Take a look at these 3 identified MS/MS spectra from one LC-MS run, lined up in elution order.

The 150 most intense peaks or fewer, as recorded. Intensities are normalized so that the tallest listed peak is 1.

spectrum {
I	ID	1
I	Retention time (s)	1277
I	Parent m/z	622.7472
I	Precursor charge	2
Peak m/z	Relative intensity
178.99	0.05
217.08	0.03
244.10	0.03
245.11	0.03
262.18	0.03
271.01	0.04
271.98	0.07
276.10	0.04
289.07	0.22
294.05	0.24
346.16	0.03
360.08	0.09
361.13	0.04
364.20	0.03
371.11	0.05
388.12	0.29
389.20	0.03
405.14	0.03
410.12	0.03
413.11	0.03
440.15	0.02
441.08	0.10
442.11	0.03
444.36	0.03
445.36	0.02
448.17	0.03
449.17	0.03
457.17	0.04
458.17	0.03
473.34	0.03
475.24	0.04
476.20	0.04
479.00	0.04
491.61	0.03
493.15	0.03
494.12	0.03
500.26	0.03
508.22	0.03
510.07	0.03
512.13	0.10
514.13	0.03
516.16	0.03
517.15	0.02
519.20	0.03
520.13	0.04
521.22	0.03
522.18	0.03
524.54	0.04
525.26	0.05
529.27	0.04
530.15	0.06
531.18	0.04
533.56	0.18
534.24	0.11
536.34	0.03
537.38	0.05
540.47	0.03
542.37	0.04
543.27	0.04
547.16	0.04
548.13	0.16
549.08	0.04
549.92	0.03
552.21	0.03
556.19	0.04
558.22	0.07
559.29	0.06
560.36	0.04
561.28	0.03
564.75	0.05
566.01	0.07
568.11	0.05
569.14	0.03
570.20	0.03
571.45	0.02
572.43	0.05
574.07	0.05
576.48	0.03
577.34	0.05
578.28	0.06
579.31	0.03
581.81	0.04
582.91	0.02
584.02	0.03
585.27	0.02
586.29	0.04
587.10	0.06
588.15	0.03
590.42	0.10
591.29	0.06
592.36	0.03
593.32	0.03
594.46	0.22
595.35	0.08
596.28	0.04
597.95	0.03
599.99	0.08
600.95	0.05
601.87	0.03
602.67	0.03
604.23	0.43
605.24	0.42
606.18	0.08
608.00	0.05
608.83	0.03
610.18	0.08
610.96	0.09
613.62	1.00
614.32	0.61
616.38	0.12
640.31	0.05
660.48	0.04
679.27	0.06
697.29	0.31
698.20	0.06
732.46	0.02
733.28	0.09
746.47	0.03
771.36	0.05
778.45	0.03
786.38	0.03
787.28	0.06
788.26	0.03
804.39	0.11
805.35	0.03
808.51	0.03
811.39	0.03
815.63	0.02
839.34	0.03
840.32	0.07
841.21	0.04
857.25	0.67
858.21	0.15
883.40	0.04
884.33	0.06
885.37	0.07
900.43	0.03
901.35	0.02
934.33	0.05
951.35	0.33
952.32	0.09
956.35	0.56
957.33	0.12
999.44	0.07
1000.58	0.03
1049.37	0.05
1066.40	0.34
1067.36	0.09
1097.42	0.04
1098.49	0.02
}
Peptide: C(+57.02)QVC(+57.02)GKAFDC(+57.02)
Reliability: 99%
PTMs: carbamidomethylation on C1, carbamidomethylation on C4 and carbamidomethylation on C10; Share of listed intensity explained: 48%; Backbone bonds with an ion: 8 of 9; Stretches of unproven order: C1-Q2
What each peak is:
ion	m/z
y1	178.99
b2-H2O	271.01
b2-NH3	271.98
b2	289.07
y2	294.05
a3	360.08
b3-NH3	371.11
b3	388.12
b3+i	389.20
y3	441.08
y3+i	442.11
y4-H2O	494.12
y4	512.13
a4	520.13
b4-H2O	530.15
b4	548.13
b4+i	549.08
precursor-H2O^2	613.62
y5	640.31
y6-H2O	679.27
y6	697.29
y6+i	698.20
b6	733.28
b7-NH3	787.28
b7-NH3+i	788.26
b7	804.39
b7+i	805.35
y7	857.25
y7+i	858.21
b8-NH3	934.33
b8	951.35
b8+i	952.32
y8	956.35
y8+i	957.33
b9-NH3	1049.37
b9	1066.40

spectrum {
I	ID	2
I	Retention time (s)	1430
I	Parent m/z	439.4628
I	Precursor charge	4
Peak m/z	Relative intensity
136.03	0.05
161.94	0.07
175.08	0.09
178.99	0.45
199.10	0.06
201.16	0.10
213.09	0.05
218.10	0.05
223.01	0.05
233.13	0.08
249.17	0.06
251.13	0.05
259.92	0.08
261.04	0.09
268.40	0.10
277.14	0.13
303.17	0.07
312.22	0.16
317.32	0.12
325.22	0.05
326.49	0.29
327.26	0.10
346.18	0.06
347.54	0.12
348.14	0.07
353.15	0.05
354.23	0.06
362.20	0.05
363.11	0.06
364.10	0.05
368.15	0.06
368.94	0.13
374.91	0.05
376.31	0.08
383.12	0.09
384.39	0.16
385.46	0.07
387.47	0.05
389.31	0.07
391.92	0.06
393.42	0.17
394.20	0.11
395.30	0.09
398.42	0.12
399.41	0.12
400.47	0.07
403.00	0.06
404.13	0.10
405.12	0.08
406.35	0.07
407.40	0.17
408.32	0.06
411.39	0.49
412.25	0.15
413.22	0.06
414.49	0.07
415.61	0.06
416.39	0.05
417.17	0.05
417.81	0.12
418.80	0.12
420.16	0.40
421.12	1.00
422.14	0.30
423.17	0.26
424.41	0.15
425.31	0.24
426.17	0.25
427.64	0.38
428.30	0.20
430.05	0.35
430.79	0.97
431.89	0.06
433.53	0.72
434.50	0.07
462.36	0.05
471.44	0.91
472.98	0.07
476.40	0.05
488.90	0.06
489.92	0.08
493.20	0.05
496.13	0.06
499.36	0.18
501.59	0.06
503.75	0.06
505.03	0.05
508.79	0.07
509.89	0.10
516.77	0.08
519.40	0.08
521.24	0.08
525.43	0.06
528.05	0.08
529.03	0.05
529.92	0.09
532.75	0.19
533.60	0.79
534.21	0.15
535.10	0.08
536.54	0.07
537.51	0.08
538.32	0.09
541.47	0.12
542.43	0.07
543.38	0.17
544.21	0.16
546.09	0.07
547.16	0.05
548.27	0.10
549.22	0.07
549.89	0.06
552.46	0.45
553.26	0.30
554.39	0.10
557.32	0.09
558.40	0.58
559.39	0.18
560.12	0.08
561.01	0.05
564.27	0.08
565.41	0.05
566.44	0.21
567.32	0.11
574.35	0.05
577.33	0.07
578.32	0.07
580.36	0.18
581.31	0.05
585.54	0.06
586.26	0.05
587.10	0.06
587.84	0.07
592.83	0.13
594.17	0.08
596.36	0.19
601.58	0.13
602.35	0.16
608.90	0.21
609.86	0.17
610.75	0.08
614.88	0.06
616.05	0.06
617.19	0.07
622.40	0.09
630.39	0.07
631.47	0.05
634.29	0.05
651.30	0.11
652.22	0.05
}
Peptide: C(+57.02)GKAFSYSSDVIQHR
Reliability: 99%
PTMs: carbamidomethylation on C1; Share of listed intensity explained: 13%; Backbone bonds with an ion: 10 of 14; Stretches of unproven order: C1-G2, S9-D10, V11-Q13
What each peak is:
ion	m/z
Imm-Y	136.03
y1	175.08
b2	218.10
y2	312.22
b3	346.18
b4	417.17
y7^2	427.64
y8^2	471.44
b10^2	552.46
b5	564.27
y10^2	596.36
b6	651.30
b6+i	652.22

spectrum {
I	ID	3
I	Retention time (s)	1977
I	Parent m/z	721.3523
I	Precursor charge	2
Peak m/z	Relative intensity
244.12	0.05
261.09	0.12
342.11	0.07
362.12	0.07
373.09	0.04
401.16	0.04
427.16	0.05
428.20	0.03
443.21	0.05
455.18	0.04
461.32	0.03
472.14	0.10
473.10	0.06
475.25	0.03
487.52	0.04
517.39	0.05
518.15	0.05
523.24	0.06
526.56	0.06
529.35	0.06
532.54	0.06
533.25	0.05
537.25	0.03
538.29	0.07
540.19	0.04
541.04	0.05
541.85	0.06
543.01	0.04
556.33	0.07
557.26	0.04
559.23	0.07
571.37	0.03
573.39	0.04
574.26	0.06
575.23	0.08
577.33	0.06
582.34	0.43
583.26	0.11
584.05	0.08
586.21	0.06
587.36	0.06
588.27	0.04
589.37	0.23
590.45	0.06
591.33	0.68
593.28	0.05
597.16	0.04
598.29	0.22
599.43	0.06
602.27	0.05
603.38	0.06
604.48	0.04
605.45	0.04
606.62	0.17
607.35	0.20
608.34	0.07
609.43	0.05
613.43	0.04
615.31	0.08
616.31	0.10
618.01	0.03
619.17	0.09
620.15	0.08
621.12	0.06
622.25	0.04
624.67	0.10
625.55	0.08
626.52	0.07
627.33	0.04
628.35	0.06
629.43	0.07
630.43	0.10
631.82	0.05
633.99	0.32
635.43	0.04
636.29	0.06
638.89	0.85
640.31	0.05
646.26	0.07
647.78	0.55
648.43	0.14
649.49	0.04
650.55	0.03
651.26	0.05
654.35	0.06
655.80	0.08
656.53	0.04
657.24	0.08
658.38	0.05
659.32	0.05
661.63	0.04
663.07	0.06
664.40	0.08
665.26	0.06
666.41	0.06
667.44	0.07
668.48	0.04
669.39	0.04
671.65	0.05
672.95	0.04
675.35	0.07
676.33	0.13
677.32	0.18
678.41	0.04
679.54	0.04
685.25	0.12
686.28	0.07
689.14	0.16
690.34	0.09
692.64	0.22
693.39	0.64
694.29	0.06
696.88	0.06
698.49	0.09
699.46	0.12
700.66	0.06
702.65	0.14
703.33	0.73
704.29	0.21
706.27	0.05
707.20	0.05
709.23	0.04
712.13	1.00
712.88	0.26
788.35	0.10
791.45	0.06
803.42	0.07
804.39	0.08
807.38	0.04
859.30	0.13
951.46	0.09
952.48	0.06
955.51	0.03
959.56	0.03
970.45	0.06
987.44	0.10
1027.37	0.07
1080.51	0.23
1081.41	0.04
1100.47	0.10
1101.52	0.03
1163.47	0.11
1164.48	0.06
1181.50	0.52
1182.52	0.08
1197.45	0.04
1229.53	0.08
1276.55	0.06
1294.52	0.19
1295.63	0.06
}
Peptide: VLELQAHC(+57.02)ETLE
Reliability: 99%
PTMs: carbamidomethylation on C8; Share of listed intensity explained: 30%; Backbone bonds with an ion: 10 of 11; Stretches of unproven order: V1-L2
What each peak is:
ion	m/z
y2	261.09
b3	342.11
y3	362.12
b4	455.18
b5	583.26
b10^2	591.33
b6-H2O	636.29
b11^2	647.78
y5	651.26
b6	654.35
precursor-H2O^2	712.13
y6	788.35
b7	791.45
y7	859.30
b8	951.46
b8+i	952.48
y8	987.44
b9	1080.51
b9+i	1081.41
y9	1100.47
y9+i	1101.52
b10-H2O	1163.47
b10	1181.50
b10+i	1182.52
y10	1229.53
b11-H2O	1276.55
b11	1294.52
b11+i	1295.63

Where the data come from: Acquisition: CID on Orbitrap Fusion ETD. Expect fragment mass errors of up to 0.5 m/z. No biological sample was used; the peptides were synthesised.